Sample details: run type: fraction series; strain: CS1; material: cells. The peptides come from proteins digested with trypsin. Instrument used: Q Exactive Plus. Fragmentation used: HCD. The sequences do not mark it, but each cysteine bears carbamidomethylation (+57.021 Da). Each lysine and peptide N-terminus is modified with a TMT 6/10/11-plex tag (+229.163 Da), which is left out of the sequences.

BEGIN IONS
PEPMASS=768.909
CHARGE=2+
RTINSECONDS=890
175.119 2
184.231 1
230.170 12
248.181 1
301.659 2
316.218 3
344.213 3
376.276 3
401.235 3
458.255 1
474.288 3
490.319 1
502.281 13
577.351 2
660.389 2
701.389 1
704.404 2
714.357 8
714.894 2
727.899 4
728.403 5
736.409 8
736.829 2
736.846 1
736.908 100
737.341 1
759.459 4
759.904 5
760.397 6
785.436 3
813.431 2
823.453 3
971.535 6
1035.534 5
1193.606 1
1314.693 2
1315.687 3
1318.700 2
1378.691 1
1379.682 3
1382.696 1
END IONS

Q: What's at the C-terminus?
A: Lysine, i.e. K.

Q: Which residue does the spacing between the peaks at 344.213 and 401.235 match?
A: The distance between the peaks is 57.022, which fits the residue mass of glycine (G), 57.021.

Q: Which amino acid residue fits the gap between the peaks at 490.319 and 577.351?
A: Here the gap is 87.032, a match for serine (S) with its residue mass of 87.032.

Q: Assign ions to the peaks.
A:
230.17,cleaved tag
316.22,a1
344.21,b1
376.28,y1
401.24,b2
474.29,a3
490.32,y2
502.28,b3
577.35,y3
660.39,y4-CH4SO
714.36,b5
736.91,p-CH4SO++
759.46,y5-CH4SO
759.90,p-H2O++
760.40,p-NH3++
785.44,a6
813.43,b6
823.45,y5
971.54,y7-CH4SO
1035.53,y7
1193.61,y9

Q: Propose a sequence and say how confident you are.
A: NGTPDVM[Oxidation]SNK
Confidence in the match: very strong

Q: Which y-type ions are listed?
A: y1, y2, y3, y5, y7 and y9.